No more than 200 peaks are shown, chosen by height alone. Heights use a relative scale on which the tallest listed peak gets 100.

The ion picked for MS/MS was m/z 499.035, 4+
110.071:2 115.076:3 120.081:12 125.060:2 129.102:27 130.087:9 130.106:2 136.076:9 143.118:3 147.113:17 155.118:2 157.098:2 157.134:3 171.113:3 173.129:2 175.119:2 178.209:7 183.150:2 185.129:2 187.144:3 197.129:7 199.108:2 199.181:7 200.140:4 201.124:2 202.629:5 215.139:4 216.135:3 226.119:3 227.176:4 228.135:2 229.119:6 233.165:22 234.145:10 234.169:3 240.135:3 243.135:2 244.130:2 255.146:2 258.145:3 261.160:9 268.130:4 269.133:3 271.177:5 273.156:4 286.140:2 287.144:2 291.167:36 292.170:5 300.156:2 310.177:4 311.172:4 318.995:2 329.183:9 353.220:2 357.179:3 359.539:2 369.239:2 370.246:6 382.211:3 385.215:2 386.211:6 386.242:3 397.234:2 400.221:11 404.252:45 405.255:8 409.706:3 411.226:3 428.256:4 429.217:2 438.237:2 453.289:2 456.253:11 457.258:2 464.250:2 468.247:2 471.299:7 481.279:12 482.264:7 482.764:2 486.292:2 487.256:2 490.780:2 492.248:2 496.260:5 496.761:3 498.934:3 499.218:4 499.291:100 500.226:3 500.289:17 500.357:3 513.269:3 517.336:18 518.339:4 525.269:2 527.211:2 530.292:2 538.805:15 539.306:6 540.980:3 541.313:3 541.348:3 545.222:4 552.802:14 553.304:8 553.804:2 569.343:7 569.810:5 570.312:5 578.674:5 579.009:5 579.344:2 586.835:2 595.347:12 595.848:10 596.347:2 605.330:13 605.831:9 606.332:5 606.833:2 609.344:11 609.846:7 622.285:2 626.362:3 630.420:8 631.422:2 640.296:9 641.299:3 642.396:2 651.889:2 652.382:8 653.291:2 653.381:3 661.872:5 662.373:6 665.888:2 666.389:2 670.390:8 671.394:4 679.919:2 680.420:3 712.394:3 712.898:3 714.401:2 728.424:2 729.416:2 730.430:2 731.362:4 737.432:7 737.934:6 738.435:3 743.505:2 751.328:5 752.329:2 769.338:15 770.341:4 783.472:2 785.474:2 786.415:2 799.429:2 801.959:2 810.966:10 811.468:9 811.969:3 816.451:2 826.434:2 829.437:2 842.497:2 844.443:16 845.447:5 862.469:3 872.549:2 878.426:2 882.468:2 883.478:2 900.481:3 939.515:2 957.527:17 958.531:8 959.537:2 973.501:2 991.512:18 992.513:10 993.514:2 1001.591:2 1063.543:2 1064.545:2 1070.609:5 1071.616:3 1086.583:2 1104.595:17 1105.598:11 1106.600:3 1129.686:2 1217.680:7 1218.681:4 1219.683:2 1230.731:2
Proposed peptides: no peptide assigned
Observed mass: 1992.111 Da

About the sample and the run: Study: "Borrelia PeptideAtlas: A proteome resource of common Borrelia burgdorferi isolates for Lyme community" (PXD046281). The analysed material came from Borreliella burgdorferi. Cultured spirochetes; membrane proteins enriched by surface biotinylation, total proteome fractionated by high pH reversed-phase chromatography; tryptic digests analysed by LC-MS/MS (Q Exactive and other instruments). The sample: run type: fraction series; strain: B31-5A4; extract: total proteome, high pH reversed-phase fractionation; fraction: fraction 8.